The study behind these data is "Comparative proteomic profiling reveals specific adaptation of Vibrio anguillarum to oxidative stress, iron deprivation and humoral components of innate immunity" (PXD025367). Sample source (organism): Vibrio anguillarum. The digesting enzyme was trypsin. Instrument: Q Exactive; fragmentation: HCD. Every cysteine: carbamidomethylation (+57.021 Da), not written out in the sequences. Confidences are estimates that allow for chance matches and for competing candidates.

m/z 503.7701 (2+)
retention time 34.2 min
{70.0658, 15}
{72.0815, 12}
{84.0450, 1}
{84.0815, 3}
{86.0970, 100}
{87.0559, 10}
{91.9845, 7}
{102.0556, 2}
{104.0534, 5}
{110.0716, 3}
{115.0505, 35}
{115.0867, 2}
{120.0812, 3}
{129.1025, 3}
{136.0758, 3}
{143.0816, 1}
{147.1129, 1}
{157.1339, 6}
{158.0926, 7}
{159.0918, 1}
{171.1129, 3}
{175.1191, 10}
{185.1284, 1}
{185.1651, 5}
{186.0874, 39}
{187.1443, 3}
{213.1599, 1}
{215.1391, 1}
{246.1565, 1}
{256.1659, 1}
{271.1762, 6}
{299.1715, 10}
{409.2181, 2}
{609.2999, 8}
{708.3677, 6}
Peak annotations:
175.1191: y1 +R
246.1565: y2 +A
409.2181: y3 +Y
609.2999: y5 +AE
708.3677: y6 +V
115.0505: b1 +(+43.01)-A
186.0874: b2 +A
299.1715: b3 +I
87.0559: a1
158.0926: a2
271.1762: a3
157.1339: int AI-CO
171.1129: int VA
185.1284: int AI
185.1651: int IV-CO
213.1599: int IV
72.0815: imm. V
84.0450: imm. E-H2O
86.0970: imm. L/I
102.0556: imm. E
136.0758: imm. Y
Putative IDs:
1. (+43.01)-AAIVAEYAR - 85%
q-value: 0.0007 | Precursor neutral mass: 1005.526 Da | Stretches of unproven order: A5-E6